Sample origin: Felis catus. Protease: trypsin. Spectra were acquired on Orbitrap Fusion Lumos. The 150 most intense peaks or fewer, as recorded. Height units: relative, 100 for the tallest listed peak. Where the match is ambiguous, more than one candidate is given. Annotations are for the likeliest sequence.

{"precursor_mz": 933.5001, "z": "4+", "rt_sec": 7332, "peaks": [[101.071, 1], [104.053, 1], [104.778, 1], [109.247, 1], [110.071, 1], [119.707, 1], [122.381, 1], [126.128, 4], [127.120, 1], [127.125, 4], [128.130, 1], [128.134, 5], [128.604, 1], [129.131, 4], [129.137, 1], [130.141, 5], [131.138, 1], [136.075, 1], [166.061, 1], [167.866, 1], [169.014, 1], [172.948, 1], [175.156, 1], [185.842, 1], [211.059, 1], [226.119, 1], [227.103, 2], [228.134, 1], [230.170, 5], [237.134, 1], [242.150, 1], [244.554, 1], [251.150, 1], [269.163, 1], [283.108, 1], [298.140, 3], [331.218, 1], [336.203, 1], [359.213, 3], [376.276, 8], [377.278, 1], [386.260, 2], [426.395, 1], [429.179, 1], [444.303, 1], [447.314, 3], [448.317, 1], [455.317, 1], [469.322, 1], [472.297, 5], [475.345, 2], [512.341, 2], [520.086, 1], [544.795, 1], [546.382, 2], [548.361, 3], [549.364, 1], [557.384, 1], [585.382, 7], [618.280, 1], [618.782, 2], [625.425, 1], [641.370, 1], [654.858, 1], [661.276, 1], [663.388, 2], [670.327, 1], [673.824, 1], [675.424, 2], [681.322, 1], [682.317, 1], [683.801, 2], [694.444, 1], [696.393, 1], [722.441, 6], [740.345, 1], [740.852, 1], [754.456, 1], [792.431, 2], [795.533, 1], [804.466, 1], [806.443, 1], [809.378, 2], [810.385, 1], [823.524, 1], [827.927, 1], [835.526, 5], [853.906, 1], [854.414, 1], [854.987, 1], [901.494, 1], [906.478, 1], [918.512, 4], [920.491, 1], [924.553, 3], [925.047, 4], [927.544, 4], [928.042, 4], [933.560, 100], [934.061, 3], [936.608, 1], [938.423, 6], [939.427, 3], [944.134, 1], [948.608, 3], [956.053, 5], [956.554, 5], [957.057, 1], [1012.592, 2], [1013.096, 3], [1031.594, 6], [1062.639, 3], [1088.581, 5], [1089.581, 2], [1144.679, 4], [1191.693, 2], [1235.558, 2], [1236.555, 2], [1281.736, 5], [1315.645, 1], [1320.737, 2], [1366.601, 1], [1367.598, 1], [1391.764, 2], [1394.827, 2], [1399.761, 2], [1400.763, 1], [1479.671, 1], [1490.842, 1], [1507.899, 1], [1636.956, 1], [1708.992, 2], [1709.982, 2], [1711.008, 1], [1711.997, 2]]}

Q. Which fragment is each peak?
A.
376.28	y1+
447.31	y2+
548.36	y3+
663.39	y4+
792.43	y5+
1399.76	y12+
927.54	y14++
956.05	y15++
1012.59	y16++
237.13	b2+
336.20	b3+
681.32	b6+
809.38	b8+
938.42	b9+
1235.56	b12+
618.28	b12++
1366.60	b13+
683.80	b13++
1479.67	b14+
740.35	b14++
226.12	PAG internal
298.14	AEP internal
429.18	PEAM internal
512.34	GPK[TMT6plex] internal
625.43	LGPK[TMT6plex] internal
104.05	Imm-M
110.07	Imm-H
230.17	intact tag
126.13	tag reporter
127.12	tag reporter
127.13	tag reporter
128.13	tag reporter
128.13	tag reporter
129.13	tag reporter
129.14	tag reporter
130.14	tag reporter
131.14	tag reporter
377.28	y1+ isotope
448.32	y2+ isotope
549.36	y3+ isotope
740.85	b14++ isotope
810.39	b8+ isotope
928.04	y14++ isotope
939.43	b9+ isotope
956.55	y15++ isotope
957.06	y15++ 2nd isotope
1013.10	y16++ isotope
1236.56	b12+ isotope
1367.60	b13+ isotope
1400.76	y12+ isotope

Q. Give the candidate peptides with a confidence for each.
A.
1) VHVSEEGAEPEAMLEVLGPK[TMT6plex]PALPAGTEDTAK[TMT6plex] | 99%

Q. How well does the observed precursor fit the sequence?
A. The expected m/z is 933.4958, making the error +4.6 ppm.

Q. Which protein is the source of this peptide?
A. Gelsolin (GSN, Q3SX14, Bos taurus), residues 207 to 238.

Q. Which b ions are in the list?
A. b2, b3, b6, b8, b9, b12, b13 and b14.